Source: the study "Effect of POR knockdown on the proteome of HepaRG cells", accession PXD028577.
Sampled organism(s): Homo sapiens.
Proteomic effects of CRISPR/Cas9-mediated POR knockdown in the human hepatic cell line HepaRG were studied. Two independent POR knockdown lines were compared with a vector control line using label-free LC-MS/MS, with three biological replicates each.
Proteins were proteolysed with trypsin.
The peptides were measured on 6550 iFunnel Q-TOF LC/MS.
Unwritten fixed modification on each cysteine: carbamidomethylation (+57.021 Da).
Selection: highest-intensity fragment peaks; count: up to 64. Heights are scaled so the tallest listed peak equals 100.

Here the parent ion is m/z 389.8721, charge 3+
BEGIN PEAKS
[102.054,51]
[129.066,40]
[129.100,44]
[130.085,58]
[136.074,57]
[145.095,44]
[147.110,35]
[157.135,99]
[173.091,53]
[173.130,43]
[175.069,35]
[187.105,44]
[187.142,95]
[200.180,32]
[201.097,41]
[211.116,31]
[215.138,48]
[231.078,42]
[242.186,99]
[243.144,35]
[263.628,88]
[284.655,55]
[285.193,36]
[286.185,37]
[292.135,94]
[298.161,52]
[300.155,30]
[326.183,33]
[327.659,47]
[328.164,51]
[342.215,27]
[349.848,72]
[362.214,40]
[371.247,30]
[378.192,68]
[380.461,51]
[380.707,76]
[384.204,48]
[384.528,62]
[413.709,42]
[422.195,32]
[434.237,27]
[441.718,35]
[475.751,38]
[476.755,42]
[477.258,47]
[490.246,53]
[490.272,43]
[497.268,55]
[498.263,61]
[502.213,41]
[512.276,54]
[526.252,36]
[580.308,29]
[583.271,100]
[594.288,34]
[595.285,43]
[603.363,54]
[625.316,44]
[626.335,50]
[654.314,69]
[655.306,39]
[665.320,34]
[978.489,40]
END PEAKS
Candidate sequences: {"TAIGK[Carbamyl]AGYTDK": "moderate", "[Carbamyl]-TAIGKAGYTDK": "very weak"}
The fragments leave the site open.
Protein: Alpha-enolase (ENO1, P06733); Residues: 229-239; Taxon: Homo sapiens
Ion assignments (best match): y1-18 (129.100) | y1-17 (130.085) | imm. Y (136.074) | a2 (145.095) | b2 (173.091) | y4^2+ (263.628) | b6-17^2+ (284.655) | y5^2+ (292.135) | y6^2+ (327.659) | IGK[Carbamyl] internal (342.215) | y8^2+ (441.718) | b5-17 (497.268) | y9^2+ (498.263) | y4 (526.252) | y5 (583.271) | y6 (654.314) | y9-17 (978.489)